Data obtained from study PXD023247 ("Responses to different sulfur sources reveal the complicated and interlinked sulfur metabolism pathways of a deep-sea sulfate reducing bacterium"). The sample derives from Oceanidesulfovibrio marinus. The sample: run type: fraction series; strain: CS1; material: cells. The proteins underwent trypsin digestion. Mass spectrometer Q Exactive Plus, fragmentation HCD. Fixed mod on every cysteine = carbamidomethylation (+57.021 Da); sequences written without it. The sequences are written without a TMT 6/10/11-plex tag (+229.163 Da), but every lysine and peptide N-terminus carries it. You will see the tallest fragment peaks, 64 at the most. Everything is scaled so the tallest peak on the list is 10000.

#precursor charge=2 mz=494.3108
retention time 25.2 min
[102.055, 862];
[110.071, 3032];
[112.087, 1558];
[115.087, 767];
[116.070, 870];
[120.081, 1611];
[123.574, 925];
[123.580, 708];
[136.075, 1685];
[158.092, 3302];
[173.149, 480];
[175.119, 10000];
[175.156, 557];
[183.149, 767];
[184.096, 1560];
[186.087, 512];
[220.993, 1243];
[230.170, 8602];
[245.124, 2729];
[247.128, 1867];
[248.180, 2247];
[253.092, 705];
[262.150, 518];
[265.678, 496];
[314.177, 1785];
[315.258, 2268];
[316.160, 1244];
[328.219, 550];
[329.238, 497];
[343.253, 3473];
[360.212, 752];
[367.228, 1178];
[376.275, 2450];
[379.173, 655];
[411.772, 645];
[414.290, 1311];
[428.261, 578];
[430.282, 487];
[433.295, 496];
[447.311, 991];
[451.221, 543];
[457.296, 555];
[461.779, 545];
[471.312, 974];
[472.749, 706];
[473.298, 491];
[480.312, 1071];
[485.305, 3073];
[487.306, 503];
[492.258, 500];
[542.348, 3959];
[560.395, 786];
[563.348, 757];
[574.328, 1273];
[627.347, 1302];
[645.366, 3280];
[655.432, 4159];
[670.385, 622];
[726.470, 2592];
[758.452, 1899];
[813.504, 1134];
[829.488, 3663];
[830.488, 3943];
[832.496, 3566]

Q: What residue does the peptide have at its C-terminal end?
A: Arginine (R)

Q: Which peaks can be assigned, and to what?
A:
  112.087 R-NH3 immonium
  158.092 y(1)-NH3
  175.119 y(1)
  230.170 intact tag
  245.124 y(2)-NH3
  262.150 y(2)
  315.258 a(1)
  316.160 y(3)-NH3
  343.253 b(1)
  414.290 b(2)
  428.261 y(4)-H2O
  471.312 b(3)
  485.305 precursor-H2O^2
  542.348 b(4)
  574.328 y(6)
  645.366 y(7)
  655.432 b(5)
  726.470 b(6)
  813.504 b(7)

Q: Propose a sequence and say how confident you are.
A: LAGALASR
ID confidence: 99%
Other candidates: none

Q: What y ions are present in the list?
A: y1, y2, y6 and y7.